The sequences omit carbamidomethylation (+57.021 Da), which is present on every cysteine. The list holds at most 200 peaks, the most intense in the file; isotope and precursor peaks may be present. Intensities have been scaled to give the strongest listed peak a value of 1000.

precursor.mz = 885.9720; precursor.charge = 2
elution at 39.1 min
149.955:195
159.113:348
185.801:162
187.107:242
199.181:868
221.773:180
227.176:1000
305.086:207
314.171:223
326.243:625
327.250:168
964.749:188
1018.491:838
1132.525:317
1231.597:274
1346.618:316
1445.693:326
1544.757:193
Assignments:
ion	m/z
y8	1018.491
y9 +N	1132.525
y10 +V	1231.597
y11 +D	1346.618
y12 +V	1445.693
y13 +V	1544.757
b2 +II	227.176
b3 +V	326.243
a2	199.181
VVD internal	314.171
b3 isotope	327.250
Candidates:
- IIVVDVNPSKEEWSR [0.90]
Chemical formula: C79H127N21O25
Error: -1.0 ppm
Intensity explained: 77%
Backbone bonds with an ion: 6 of 14
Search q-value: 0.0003
Species: Sordaria macrospora
Observed mass: 1769.929 Da

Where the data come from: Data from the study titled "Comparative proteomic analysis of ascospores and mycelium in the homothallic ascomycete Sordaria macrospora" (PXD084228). The analysed material came from Sordaria macrospora. Recorded for this sample: genotype: wild type; medium: SWG medium. The enzyme used for digestion was trypsin. Fragmentation was carried out by HCD, with Q Exactive HF as the instrument.